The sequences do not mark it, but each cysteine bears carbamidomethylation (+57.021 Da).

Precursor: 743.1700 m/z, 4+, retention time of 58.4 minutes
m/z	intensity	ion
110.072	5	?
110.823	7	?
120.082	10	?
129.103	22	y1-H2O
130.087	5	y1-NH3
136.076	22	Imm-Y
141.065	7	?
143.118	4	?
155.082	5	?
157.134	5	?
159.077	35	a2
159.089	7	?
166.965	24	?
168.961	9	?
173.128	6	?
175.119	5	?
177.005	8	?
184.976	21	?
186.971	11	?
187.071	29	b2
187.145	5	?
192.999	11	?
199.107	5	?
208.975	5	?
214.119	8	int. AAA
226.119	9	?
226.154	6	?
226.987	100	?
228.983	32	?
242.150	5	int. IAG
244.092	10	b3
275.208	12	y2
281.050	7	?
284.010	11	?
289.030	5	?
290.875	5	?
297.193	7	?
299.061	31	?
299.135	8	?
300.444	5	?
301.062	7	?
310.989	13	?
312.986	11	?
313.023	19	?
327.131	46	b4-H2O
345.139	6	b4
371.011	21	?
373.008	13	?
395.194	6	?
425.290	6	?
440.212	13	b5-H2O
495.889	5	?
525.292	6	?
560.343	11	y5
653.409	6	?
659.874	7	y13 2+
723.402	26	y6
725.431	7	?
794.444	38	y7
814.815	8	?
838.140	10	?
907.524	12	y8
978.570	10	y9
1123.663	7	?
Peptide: DAGTIAGLNVLRIINEPTAAAIAYGLDKK isolated at M+1
Certainty: strong, 85%
Also possible: other - very weak, 15%
PTMs: none; Molecular formula: C132H222N36O41; Calculated monoisotopic mass: 2967.6393 Da; Protein: Heat shock cognate 71 kDa protein (HSPA8, P11142); Species: Homo sapiens

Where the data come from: The specimen is from Homo sapiens. The protein sample was treated with trypsin for digestion. Fragmentation type: HCD.